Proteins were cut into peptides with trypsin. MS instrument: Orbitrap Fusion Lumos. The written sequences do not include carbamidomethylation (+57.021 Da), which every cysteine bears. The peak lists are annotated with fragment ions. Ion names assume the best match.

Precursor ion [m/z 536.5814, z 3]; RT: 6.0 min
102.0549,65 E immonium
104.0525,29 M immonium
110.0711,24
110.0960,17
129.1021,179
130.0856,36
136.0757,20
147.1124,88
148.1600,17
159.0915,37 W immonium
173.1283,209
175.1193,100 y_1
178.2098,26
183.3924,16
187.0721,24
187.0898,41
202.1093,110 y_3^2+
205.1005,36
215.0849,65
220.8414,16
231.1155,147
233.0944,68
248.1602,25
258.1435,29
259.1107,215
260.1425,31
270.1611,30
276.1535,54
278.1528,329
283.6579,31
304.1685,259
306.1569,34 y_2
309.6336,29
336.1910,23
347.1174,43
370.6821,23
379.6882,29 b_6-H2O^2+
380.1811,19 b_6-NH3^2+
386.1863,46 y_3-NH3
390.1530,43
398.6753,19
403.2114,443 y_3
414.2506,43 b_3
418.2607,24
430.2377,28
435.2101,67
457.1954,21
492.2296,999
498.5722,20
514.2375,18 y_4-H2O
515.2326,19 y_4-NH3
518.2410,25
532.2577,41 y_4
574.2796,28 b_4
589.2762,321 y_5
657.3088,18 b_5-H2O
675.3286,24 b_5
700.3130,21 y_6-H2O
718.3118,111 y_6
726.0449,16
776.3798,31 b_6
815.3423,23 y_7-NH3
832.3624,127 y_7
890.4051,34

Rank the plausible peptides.
1. KVWCTTNEGEPMR (0.99)

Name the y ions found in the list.
y1, y2, y3, y4, y5, y6 and y7.

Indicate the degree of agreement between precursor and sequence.
The theoretical m/z is 536.5817, which gives an error of -0.5 ppm.